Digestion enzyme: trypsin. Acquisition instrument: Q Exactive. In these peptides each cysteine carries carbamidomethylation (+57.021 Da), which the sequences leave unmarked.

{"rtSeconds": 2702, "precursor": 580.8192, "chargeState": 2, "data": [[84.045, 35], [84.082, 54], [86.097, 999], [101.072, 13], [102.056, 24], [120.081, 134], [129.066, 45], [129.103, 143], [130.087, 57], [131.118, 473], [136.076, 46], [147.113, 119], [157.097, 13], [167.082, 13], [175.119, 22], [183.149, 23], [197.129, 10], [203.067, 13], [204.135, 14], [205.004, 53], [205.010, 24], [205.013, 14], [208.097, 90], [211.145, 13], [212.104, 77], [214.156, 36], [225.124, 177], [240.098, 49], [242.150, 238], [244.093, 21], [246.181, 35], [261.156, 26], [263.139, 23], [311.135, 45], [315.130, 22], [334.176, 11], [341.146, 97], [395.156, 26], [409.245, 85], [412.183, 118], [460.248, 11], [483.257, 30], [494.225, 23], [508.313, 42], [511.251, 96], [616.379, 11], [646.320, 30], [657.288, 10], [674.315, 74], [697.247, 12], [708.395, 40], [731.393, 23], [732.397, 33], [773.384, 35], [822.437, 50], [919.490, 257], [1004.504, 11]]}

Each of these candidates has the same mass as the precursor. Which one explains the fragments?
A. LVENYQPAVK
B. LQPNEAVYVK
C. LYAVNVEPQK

LQPNEAVYVK, choice B.

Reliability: near certain, 99%
Peak labels: [(84.045, "E-H2O immonium"), (84.082, "K-NH3 immonium"), (86.097, "L/I immonium"), (101.072, "Q immonium"), (102.056, "E immonium"), (129.103, "y1-H2O+"), (130.087, "y1-NH3+"), (136.076, "Y immonium"), (147.113, "y1+"), (212.104, "internal-PN"), (214.156, "a2+"), (225.124, "b2-NH3+"), (242.150, "b2+"), (244.093, "internal-NE"), (246.181, "y2+"), (263.139, "internal-VY"), (315.130, "internal-NEA"), (334.176, "internal-AVY"), (341.146, "internal-PNE"), (409.245, "y3+"), (412.183, "internal-PNEA"), (460.248, "y8++"), (508.313, "y4+"), (511.251, "internal-PNEAV"), (674.315, "internal-PNEAVY"), (708.395, "y6+"), (822.437, "y7+"), (919.490, "y8+")]